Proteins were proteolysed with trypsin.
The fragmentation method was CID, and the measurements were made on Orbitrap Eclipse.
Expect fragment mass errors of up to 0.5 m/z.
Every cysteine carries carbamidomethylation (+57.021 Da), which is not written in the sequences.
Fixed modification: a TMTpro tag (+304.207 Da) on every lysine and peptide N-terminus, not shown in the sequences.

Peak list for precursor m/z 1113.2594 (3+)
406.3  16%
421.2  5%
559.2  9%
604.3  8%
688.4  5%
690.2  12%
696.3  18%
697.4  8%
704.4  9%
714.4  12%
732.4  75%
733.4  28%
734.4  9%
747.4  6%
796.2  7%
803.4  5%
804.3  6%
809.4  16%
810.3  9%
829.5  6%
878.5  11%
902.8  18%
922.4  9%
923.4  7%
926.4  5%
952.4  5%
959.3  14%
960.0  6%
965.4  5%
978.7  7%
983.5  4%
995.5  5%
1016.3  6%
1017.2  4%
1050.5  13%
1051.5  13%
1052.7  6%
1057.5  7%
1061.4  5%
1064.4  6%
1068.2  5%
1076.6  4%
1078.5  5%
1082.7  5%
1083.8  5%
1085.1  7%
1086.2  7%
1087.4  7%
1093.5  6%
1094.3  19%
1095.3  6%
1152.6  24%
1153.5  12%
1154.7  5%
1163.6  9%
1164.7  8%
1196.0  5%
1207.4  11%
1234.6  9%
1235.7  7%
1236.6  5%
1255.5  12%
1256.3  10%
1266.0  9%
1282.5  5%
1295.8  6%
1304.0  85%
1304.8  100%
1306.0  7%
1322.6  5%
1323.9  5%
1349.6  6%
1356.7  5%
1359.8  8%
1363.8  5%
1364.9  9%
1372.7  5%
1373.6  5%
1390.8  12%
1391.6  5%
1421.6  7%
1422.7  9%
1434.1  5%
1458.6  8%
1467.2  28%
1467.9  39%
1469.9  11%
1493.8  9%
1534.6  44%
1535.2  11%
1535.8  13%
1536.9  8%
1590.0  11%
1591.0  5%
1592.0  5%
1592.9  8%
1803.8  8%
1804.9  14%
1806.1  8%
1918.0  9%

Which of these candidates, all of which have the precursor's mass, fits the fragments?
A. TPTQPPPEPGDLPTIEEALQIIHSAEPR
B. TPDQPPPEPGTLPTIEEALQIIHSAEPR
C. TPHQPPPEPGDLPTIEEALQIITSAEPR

Answer: A
Ion types: b and y; matched: 27 for A, 19 for B and 5 for C.

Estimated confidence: almost certain
Explained peaks:
* 406.3 = b1
* 559.2 = y5
* 604.3 = b3
* 696.3 = y6
* 697.4 = y6 iso1
* 704.4 = a4
* 714.4 = b4-H2O
* 732.4 = b4
* 733.4 = b4 iso1
* 803.4 = y14 2+
* 809.4 = y7
* 810.3 = y7 iso1
* 829.5 = b5
* 902.8 = y16 2+
* 922.4 = y8
* 959.3 = y17 2+
* 1050.5 = y9
* 1152.6 = b8
* 1153.5 = b8 iso1
* 1163.6 = y10
* 1164.7 = y10 iso1
* 1234.6 = y11
* 1235.7 = y11 iso1
* 1255.5 = y23 2+
* 1304.0 = y24 2+
* 1363.8 = y12
* 1421.6 = b11
* 1467.2 = y27 2+
* 1803.8 = y16